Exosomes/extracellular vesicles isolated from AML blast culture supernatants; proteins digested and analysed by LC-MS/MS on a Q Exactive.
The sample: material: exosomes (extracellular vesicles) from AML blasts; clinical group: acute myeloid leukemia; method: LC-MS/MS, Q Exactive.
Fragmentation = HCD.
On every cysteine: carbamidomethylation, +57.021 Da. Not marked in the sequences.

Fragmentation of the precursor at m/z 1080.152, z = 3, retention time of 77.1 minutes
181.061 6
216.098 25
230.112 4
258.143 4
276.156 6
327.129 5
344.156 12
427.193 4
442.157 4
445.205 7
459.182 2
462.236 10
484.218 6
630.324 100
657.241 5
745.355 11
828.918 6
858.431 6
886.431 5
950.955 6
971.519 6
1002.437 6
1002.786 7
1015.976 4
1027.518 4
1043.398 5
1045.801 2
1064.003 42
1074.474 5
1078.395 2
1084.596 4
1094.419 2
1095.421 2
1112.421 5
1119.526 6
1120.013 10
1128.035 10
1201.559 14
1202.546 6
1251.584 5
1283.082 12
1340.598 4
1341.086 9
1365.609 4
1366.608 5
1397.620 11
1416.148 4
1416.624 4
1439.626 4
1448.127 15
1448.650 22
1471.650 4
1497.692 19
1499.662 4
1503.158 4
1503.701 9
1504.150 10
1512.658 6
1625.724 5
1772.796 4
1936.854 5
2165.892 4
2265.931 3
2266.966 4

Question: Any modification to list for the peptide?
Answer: Yes. Mods: oxidation on M8.

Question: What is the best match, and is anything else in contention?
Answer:
* SQQTNDYM[Oxidation]QPEEDWDRDLLLDPAWEK (prob. 99%)

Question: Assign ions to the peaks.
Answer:
b2 216.098
internal QT 230.112
y2-H2O 258.143
y2 276.156
b3-NH3 327.129
b3 344.156
b4-H2O 427.193
b4 445.205
internal QTND 459.182
y3 462.236
internal PAWE 484.218
y5 630.324
b6-NH3 657.241
y6 745.355
y13^2+ 828.918
y7 858.431
y14^2+ 886.431
y15^2+ 950.955
y8 971.519
y17^2+ 1064.003
precursor-NH3^3+ 1074.474
y9 1084.596
b9-H2O 1094.419
b9-H2O isotope 1095.421
b9 1112.421
y18-NH3^2+ 1119.526
y18^2+ 1128.035
y19^2+ 1201.559
y20^2+ 1283.082
y21^2+ 1340.598
y22-CH4SO^2+ 1365.609
y22^2+ 1397.620
y23-CH4SO^2+ 1416.148
y23-NH3^2+ 1439.626
y23^2+ 1448.127
y24-H2O^2+ 1503.158